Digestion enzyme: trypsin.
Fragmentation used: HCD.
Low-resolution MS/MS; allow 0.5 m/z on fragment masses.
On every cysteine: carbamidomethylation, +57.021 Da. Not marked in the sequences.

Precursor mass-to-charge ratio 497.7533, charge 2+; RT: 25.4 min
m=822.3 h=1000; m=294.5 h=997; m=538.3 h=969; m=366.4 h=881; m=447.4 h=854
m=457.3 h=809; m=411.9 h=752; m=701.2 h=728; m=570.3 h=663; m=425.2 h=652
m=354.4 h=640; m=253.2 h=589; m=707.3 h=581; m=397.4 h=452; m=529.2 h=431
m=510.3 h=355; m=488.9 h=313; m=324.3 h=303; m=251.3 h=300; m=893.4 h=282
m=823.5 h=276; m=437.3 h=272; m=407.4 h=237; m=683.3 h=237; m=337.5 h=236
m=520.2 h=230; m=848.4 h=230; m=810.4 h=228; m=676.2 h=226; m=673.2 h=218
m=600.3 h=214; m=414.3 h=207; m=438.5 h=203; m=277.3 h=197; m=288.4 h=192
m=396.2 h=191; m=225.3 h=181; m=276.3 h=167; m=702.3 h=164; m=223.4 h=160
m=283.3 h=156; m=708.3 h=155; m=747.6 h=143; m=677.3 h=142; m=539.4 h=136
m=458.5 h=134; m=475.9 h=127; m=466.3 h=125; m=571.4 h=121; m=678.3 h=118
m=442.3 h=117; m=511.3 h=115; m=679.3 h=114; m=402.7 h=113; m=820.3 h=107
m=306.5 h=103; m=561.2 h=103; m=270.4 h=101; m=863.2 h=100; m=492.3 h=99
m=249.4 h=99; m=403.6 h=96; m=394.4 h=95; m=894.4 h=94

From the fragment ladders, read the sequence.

In neutral form, the 2+ precursor at m/z 497.7533 has a mass of 993.492 Da.

y ions, from the C-terminus, starting at water plus a proton (19.018):
y? 457.3: +438.3 = an unread stretch
y? 570.3: +113.0 = L/I
y? 707.3: +137.0 = H
y? 822.3: +115.0 = D
y? 893.4: +71.1 = A
Step from the last y ion to MH+: 101.1 = T

b ladder from the N-terminus, baseline proton = 1.007:
b? 425.2: +424.2 = an unread stretch
b? 538.3: +113.1 = L/I
b? 701.2: +162.9 = Y
b? 848.4: +147.2 = F
(MH+ - H2O) less the final b ion: 128.1 = K/Q

The peptide comes out as TADHLYFK, calculated mass 993.492 Da. Telling L from I or K from Q takes more than these masses.

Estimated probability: 99%
What each peak is: 354.4 y(5)++, 411.9 y(6)++, 425.2 b(4), 447.4 y(7)++, 457.3 y(3), 458.5 y(3) 13C, 488.9 p-H2O++, 520.2 b(5)-H2O, 538.3 b(5), 539.4 b(5) 13C, 570.3 y(4), 571.4 y(4) 13C, 683.3 b(6)-H2O, 701.2 b(6), 702.3 b(6) 13C, 707.3 y(5), 708.3 y(5) 13C, 822.3 y(6), 823.5 y(6) 13C, 848.4 b(7), 893.4 y(7), 894.4 y(7) 13C